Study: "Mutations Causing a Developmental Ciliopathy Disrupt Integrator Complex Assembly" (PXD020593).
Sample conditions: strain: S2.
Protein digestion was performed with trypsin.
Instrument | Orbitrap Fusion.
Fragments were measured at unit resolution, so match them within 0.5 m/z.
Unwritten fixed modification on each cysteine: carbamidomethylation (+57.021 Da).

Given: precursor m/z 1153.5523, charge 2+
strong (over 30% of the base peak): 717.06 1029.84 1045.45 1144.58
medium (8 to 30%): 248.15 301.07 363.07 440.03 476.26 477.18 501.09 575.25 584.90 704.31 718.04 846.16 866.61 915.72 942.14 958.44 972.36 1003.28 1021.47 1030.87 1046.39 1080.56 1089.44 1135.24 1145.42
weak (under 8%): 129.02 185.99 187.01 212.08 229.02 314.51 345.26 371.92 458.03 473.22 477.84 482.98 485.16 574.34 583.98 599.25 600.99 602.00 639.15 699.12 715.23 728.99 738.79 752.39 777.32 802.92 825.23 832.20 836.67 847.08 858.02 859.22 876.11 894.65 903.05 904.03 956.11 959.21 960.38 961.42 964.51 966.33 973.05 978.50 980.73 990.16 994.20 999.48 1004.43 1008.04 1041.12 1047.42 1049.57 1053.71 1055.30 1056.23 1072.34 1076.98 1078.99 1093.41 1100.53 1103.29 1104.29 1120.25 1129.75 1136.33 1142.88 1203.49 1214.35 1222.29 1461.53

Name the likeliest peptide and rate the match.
{"KGDAETDEGSLNEKQEVLDTK": "high"}

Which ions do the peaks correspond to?
y1-H2O (129.02), b2 (185.99), y2 (248.15), b3 (301.07), y3 (363.07), a5 (473.22), y4 (476.26), b5 (501.09), a6 (574.34), y5 (575.25), b7-H2O (699.12), y6 (704.31), b7 (717.06), b7 iso1 (718.04), b8 (846.16), b8 iso1 (847.08), b16²⁺ (866.61), y8 (960.38), y8 iso1 (961.42), b10-H2O (972.36), y18²⁺ (1003.28), b19²⁺ (1029.84), b20²⁺ or y20-H2O²⁺ (1080.56), y9 (1089.44), b11 (1103.29), b11 iso1 (1104.29), precursor-H2O²⁺ (1144.58), y10 (1203.49)

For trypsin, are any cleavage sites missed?
Yes, 2: after K1 and K14.

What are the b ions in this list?
b2, b3, b5, b7, b8, b11, b16 and b19.

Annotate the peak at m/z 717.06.
The annotation at m/z 717.06 is b7, which stands for the first 7 residues (KGDAETD), charge 1+.